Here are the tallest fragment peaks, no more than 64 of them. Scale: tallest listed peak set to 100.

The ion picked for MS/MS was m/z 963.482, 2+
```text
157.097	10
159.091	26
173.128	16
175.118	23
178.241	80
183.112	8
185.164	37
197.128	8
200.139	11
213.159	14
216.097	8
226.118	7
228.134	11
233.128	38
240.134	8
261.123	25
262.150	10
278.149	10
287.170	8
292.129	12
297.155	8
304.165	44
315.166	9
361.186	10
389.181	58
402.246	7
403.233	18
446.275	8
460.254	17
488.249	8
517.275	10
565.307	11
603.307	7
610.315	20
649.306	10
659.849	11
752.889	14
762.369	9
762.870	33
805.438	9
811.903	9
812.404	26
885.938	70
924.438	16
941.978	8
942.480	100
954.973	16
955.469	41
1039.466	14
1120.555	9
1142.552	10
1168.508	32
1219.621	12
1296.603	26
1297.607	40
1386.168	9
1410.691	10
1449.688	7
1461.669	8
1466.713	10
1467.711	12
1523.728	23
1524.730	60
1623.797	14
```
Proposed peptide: (carb)-IFVGGIKEDTEEYNLR (confidence 85%)
PTMs: carbamylation on the N-terminus; Bonds covered: 12 of 15; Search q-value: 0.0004; Source protein: Heterogeneous nuclear ribonucleoprotein A3 (HNRNPA3, P51991); Residues: 128-143; Measured neutral mass: 1924.949 Da; Order taken from the database: T10-E12, N14-L15
Matched peaks:
mz,ion
157.10,b1
175.12,y1
228.13,GGI internal
304.17,b2
361.19,FVGG internal
402.25,y3
403.23,b3
460.25,b4
517.28,b5
565.31,y4
762.37,y13^2+
811.90,y14^2+
924.44,y7
954.97,parent-17^2+
1039.47,y8
1168.51,y9
1296.60,y10
1297.61,y10 isotope
1449.69,y12-17
1466.71,y12
1467.71,y12 isotope
1523.73,y13
1524.73,b13

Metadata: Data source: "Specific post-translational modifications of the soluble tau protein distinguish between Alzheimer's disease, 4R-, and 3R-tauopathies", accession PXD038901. In terms of species, the sample is from Homo sapiens. Recorded for this sample: material: post mortem brain cortex. Digested with trypsin. The mass spectrometer used was Orbitrap Fusion Lumos, with HCD as the fragmentation method.